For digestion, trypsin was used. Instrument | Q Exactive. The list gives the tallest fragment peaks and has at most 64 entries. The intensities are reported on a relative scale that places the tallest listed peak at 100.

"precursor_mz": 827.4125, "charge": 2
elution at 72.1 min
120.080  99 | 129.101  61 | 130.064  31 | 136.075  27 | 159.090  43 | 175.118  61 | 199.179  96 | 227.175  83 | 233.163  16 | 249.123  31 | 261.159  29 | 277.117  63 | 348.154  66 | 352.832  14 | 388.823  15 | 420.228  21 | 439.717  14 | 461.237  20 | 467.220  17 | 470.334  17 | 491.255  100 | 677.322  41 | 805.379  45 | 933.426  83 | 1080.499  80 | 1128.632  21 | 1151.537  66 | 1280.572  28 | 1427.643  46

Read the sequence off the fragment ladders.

The precursor appears at m/z 827.4125 with charge 2+; its neutral mass is 1652.810 Da.

y series from the C-terminal end, starting value H2O + H+ (19.018):
y1 175.118: +156.100 = R
y 491.255: +316.137 = maybe C(+57.02) + R; order not shown
y 677.322: +186.067 = maybe W, or A + D, or E + G; order not shown
y 805.379: +128.057 = Q
y 933.426: +128.047 = Q
y 1080.499: +147.073 = F
y 1151.537: +71.038 = A
y 1280.572: +129.035 = E
y 1427.643: +147.071 = F
Remaining mass between the last y ion and MH+: 226.17 = a gap consistent with L/I + L/I

Reading, N- to C-terminus: <226.17>FEAFQQ<186.067><316.137>R (unresolved stretches are given as masses).

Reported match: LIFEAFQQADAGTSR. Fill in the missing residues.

Gap 226.17 -> LI (226.168)
Gap 186.067 -> AD (186.064)
Gap 316.137 -> AGTS (316.138)
Peptide mass: 1652.816 Da (calculated).

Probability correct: 0.99
Annotated peaks: 120.080 -> imm F, 175.118 -> y1, 199.179 -> a2, 227.175 -> b2, 233.163 -> internal-IF-CO, 249.123 -> internal-FE-CO, 261.159 -> internal-IF, 277.117 -> internal-FE, 348.154 -> internal-FEA, 461.237 -> internal-IFEA, 467.220 -> y9 2+, 491.255 -> y5, 677.322 -> y7, 805.379 -> y8, 933.426 -> y9, 1080.499 -> y10, 1151.537 -> y11, 1280.572 -> y12, 1427.643 -> y13